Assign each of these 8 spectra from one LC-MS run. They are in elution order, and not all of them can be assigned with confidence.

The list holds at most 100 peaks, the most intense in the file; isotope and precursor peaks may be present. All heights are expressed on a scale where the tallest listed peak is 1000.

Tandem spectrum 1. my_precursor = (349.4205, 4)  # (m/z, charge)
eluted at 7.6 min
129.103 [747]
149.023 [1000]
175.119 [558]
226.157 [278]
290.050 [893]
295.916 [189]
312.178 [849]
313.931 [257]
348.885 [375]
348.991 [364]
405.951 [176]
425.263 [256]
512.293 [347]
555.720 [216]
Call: KSGPHC(+57.02)SESIHR (90%)
Precursor mass error: +0.6 ppm | Share of listed intensity explained: 31% | Backbone bonds with an ion: 4 of 11 | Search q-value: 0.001 | Organism: Homo sapiens
Matched peaks:
y1	175.119
y2	312.178
y3	425.263
y4	512.293

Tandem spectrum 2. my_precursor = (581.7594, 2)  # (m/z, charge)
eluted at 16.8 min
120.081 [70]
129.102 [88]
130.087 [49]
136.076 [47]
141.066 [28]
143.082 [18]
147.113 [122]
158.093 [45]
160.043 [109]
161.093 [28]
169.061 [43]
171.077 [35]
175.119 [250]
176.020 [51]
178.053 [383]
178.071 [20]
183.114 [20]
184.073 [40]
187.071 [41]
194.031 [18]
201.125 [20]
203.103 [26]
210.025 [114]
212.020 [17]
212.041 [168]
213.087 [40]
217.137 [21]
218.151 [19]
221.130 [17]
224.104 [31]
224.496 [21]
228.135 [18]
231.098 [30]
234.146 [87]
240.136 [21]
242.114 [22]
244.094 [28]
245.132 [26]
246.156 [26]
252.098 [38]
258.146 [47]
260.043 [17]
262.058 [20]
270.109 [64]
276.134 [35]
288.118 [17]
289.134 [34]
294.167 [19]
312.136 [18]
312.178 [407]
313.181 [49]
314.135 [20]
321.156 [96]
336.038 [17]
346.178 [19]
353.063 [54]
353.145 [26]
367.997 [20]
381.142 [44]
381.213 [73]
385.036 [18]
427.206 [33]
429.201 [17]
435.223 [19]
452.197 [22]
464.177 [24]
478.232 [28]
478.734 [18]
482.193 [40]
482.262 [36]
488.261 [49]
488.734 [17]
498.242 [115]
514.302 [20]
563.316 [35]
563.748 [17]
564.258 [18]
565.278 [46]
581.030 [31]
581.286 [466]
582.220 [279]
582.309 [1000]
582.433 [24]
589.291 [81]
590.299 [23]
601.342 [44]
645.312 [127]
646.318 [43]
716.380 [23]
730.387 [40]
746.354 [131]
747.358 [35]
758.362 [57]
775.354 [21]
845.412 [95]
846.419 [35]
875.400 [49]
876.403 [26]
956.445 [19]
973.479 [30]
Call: EGTETFADHR (99%)
Precursor mass error: -0.7 ppm | Share of listed intensity explained: 24% | Backbone bonds with an ion: 8 of 9 | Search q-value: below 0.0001 | Organism: Homo sapiens
Matched peaks:
y1	175.119
y2	312.178
y3	427.206
y4	498.242
y5	645.312
y6	746.354
y7	875.400
y8^2+	488.734
b2	187.071
b3	288.118
y1-NH3	158.093
y2-H2O	294.167
y7-H2O^2+	429.201
b2-H2O	169.061
b3-H2O	270.109
imm(F)	120.081
y2 13C	313.181
y5 13C	646.318
y6 13C	747.358
y7 13C	876.403

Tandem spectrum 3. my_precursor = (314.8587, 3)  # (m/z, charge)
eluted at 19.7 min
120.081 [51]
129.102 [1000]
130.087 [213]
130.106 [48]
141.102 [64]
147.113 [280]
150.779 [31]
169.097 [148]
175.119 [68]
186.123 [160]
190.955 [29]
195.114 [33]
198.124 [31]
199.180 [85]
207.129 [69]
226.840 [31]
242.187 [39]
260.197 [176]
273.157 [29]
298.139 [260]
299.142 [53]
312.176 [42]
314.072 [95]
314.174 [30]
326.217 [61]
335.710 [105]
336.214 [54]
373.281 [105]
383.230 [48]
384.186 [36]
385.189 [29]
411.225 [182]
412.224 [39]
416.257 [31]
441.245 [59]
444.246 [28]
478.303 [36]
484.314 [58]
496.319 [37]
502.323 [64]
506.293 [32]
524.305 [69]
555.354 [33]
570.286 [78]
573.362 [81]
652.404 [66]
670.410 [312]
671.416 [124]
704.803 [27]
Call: SGKPAELLK (99%)
Precursor mass error: -0.3 ppm | Share of listed intensity explained: 73% | Backbone bonds with an ion: 6 of 8 | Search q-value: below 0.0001 | Organism: Homo sapiens
Matched peaks:
y1	147.113
y2	260.197
y3	373.281
y4	502.323
y5	573.362
y6	670.410
y6^2+	335.710
b3	273.157
b5	441.245
b6	570.286
y1-H2O	129.102
y1-NH3	130.087
y2-H2O	242.187
y4-H2O	484.314
y5-H2O	555.354
y6-H2O	652.404
int. PAE	298.139
int. AEL	314.174
int. PAEL	411.225
int. PAELL	524.305
y1-H2O 13C	130.106
int. PAE 13C	299.142
y6^2+ 13C	336.214
int. PAEL 13C	412.224
y6 13C	671.416

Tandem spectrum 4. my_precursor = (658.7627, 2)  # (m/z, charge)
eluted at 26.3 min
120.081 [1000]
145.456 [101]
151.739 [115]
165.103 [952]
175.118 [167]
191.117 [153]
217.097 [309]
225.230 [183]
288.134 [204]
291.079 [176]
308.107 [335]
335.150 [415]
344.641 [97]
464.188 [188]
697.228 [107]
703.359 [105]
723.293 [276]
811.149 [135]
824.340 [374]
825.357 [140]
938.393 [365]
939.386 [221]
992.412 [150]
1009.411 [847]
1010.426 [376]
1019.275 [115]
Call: FC(+57.02)ANTC(+57.02)VEC(+57.02)R (99%)
Precursor mass error: +0.1 ppm | Share of listed intensity explained: 54% | Backbone bonds with an ion: 7 of 9 | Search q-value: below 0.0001 | Organism: Homo sapiens
Matched peaks:
y1	175.118
y2	335.150
y3	464.188
y5	723.293
y6	824.340
y7	938.393
y8	1009.411
b2	308.107
y8-NH3	992.412
imm(F)	120.081

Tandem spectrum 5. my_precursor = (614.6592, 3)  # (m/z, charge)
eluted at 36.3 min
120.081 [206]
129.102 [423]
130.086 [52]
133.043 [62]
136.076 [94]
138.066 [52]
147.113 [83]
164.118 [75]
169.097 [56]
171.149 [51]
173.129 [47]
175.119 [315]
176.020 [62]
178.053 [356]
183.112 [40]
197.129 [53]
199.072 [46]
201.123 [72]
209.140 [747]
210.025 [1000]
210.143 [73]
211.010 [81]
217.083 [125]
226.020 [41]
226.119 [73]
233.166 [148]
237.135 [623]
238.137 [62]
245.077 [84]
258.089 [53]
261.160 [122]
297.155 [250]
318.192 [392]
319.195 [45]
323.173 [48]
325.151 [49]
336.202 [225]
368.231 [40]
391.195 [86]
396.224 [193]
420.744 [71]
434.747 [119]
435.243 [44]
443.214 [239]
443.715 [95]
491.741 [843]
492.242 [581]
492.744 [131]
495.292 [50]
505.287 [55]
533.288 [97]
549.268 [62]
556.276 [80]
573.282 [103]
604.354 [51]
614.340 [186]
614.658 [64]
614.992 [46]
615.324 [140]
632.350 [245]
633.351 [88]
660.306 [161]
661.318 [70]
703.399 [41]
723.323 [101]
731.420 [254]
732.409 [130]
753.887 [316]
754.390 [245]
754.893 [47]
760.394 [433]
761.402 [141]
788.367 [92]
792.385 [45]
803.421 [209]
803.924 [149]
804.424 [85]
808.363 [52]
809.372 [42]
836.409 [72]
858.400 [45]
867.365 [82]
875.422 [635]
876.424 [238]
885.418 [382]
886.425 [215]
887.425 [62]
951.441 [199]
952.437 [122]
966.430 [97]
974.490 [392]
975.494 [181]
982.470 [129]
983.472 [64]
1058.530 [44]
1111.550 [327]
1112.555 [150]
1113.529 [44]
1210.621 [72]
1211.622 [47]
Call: QALRYYRC(+57.02)VVSEGLK (55%) / HVVPAQVHVNGGALASER via the M+1 peak (20%)
Matched peaks for the first candidate:
y1	147.113
y5	533.288
y7	731.420
b5	632.350
b8	1111.550
b8^2+	556.276
b9	1210.621
y1-H2O	129.102
y1-NH3	130.086
a5	604.354
precursor^3+	614.658
imm(C(cam))	133.043
imm(Y)	136.076
precursor^3+ 13C	614.992
b5 13C	633.351
b8 13C	1112.555
b9 13C	1211.622

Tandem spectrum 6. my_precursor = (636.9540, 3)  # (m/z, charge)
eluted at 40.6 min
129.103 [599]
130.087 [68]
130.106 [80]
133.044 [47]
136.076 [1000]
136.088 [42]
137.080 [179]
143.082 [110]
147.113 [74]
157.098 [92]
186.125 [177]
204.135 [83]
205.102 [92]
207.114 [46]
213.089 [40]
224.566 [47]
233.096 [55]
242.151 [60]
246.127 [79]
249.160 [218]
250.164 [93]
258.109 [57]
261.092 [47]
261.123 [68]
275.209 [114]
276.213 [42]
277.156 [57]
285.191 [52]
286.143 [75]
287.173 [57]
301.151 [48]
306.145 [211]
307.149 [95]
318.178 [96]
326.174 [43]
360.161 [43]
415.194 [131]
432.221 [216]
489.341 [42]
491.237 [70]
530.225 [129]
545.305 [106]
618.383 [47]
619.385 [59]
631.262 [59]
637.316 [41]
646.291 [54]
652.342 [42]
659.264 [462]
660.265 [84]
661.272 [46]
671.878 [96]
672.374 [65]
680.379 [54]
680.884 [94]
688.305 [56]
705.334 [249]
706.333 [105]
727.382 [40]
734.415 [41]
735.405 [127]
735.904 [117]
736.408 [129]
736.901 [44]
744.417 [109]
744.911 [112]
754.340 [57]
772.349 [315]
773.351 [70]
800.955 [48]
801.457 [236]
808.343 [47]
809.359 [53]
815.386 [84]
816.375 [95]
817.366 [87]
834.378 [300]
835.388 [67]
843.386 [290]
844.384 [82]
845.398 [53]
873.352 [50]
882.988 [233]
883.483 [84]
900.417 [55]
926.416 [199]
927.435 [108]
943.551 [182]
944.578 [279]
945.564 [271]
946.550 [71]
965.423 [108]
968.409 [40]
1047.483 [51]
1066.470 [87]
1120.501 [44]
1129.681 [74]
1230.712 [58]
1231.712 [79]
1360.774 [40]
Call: EREDEIATMEC(+57.02)INNGK (99%)
Precursor mass error: +2.5 ppm | Share of listed intensity explained: 41% | Backbone bonds with an ion: 13 of 15 | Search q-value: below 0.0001 | Organism: Homo sapiens
Matched peaks:
y1	147.113
y2	204.135
y3	318.178
y4	432.221
y5	545.305
y6	705.334
y7	834.378
y8	965.423
y9	1066.470
b3	415.194
b4	530.225
b5	659.264
b6	772.349
b7	843.386
y1-H2O	129.103
y1-NH3	130.087
y2-H2O	186.125
y3-NH3	301.151
y6-NH3	688.305
y7-H2O	816.375
b6-H2O	754.340
b8-H2O	926.416
b15-NH3^2+	873.352
a7	815.386
imm(C(cam))	133.044
y1-H2O 13C	130.106
b5 13C	660.265
b5 13C2	661.272
y6 13C	706.333
b6 13C	773.351
y7 13C	835.388
b7 13C	844.384
Probable second peptide in the scan: AAYLQETGKPLDETLKK (3+, m/z 635.68): b2 143.082, y2 275.209, b3 306.145, y4 489.341, y5 618.383, y8 943.551

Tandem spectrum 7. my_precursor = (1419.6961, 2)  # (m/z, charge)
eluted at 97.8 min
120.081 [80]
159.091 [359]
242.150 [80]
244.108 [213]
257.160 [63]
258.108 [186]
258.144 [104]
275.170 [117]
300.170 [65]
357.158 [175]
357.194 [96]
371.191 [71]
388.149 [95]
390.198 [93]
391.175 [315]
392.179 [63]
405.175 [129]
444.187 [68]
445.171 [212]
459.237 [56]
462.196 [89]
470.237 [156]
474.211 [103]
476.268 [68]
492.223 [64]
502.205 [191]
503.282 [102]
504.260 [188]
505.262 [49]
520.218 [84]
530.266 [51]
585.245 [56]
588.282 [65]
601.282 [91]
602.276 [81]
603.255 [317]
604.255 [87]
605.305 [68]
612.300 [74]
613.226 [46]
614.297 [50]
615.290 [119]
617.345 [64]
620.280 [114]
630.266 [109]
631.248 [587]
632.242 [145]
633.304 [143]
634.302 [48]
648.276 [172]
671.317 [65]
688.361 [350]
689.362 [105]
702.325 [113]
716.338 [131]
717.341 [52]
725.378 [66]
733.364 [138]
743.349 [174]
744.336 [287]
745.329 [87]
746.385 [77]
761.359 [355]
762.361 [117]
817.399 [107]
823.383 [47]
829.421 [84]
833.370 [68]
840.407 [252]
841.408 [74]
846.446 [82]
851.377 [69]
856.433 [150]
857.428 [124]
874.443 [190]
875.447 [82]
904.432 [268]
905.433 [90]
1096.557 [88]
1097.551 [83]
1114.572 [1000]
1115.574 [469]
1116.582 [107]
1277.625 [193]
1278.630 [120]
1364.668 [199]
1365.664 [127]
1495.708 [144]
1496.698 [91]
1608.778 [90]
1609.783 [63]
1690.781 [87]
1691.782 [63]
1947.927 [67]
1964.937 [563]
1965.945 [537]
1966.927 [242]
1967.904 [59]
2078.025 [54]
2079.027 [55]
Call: QEFGWLIPMQLMSYPLSEGQLDQK (99%)
Precursor mass error: +0.3 ppm | Share of listed intensity explained: 73% | Backbone bonds with an ion: 17 of 23 | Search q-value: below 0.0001 | Organism: Homo sapiens
Matched peaks:
y2	275.170
y3	390.198
y4	503.282
y6	688.361
y7	817.399
y8	904.432
y10	1114.572
y11	1277.625
y12	1364.668
y13	1495.708
y14	1608.778
y17	1964.937
y18	2078.025
b2	258.108
b3	405.175
b4	462.196
b5	648.276
b6	761.359
b7	874.443
y2-H2O	257.160
y2-NH3	258.144
y10-H2O	1096.557
y17-NH3	1947.927
b3-NH3	388.149
b4-H2O	444.187
b4-NH3	445.171
b5-H2O	630.266
b5-NH3	631.248
b6-H2O	743.349
b6-NH3	744.336
b7-H2O	856.433
a5	620.280
a6	733.364
a7	846.446
int. QL	242.150
int. GW	244.108
int. WL	300.170
int. PMQ	357.158
int. FGW	391.175
int. FGWL	504.260
int. EFGW	520.218
int. PMQLM	601.282
int. PLSEGQ	612.300
imm(F)	120.081
imm(W)	159.091
int. FGW 13C	392.179
int. FGWL 13C	505.262
y6 13C	689.362
b6 13C	762.361
b7 13C	875.447
y8 13C	905.433
y10-H2O 13C	1097.551
y10 13C	1115.574
y10 13C2	1116.582
y11 13C	1278.630
y12 13C	1365.664
y13 13C	1496.698
y14 13C	1609.783
y17 13C	1965.945
y18 13C	2079.027

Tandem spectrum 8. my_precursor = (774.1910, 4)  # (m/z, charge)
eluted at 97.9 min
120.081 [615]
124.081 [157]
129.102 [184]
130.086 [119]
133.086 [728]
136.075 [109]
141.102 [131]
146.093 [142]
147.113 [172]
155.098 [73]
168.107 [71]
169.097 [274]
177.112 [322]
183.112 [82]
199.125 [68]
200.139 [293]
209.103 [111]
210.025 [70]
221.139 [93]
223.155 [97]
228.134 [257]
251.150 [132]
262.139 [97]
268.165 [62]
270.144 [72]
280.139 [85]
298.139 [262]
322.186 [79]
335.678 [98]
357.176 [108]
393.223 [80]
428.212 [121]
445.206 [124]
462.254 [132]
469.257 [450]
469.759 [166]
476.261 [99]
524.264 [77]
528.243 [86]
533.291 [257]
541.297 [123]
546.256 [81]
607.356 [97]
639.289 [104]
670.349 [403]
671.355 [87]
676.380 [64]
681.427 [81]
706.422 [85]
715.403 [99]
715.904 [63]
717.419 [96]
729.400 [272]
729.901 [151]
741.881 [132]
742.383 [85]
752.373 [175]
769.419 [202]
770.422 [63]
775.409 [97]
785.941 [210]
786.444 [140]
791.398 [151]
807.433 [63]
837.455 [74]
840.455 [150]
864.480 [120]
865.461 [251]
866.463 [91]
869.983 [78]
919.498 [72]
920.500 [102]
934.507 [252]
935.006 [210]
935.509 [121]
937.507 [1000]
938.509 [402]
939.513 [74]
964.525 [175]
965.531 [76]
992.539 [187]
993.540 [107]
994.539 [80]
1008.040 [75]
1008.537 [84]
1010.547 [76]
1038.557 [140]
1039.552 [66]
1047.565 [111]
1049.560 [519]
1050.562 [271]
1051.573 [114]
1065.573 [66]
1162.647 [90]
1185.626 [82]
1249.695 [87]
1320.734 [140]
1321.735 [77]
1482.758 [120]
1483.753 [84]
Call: NLEAIVQEIKPTALIGVAAIGGAFSEQILK (90%)
Precursor mass error: -4.4 ppm | Share of listed intensity explained: 24% | Backbone bonds with an ion: 11 of 29 | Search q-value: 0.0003 | Organism: Homo sapiens
Matched peaks:
y1	147.113
y6	717.419
y7	864.480
y9	992.539
y10	1049.560
y11	1162.647
b2	228.134
b3	357.176
b4	428.212
b5	541.297
b9	1010.547
y1-H2O	129.102
y1-NH3	130.086
a2	200.139
int. PTA	270.144
imm(F)	120.081
y9 13C	993.540
y9 13C2	994.539
y10 13C	1050.562
y10 13C2	1051.573

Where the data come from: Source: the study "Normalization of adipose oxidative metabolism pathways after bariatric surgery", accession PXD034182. The sample was sourced from Homo sapiens. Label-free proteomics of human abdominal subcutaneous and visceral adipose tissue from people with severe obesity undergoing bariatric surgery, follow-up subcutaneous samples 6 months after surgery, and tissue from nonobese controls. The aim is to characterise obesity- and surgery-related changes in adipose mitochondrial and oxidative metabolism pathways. Sample details: material: subcutaneous abdominal adipose tissue; clinical group: morbid obesity; time: baseline (at surgery). The digesting enzyme was trypsin. How were the spectra acquired? On Q Exactive HF, using HCD.